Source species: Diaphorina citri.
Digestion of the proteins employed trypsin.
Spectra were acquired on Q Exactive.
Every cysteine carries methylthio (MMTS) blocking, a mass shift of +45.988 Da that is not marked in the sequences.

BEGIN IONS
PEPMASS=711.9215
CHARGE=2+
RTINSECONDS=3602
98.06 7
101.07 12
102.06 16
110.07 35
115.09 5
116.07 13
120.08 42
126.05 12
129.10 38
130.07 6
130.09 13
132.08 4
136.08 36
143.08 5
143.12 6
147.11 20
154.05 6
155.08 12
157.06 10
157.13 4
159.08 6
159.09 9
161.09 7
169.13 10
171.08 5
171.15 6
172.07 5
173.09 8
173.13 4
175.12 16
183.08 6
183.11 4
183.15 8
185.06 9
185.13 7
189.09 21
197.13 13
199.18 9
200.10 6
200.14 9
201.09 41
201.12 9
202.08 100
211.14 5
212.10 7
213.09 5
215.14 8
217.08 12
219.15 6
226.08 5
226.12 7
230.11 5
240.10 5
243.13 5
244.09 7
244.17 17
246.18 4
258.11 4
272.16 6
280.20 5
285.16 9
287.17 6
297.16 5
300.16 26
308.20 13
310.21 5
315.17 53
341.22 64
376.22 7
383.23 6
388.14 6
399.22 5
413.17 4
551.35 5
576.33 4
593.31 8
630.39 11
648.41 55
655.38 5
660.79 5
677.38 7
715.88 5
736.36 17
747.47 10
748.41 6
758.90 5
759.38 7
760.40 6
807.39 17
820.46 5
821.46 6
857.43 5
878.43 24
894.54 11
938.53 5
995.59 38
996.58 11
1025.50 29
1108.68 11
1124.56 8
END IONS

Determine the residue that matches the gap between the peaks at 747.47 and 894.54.
The separation is 147.07, consistent with phenylalanine (F) at residue mass 147.07.

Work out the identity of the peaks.
- y1 +K, 147.11
- y2 +P, 244.17
- y3 +P, 341.22
- y5 +PL, 551.35
- y6 +P, 648.41
- y7 +V, 747.47
- y8 +F, 894.54
- y9 +T, 995.59
- y10 +I, 1108.68
- b2 +SN, 202.08
- b3 +L, 315.17
- y1-H2O, 129.10
- y1-NH3, 130.09
- b2-NH3, 185.06
- b3-H2O, 297.16
- a3, 287.17
- internal-PPL, 308.20
- imm(F), 120.08

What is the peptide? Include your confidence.
SNLITFVPPLPPK (high, 99%)

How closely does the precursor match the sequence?
Calc. m/z 711.9214, error +0.1 ppm.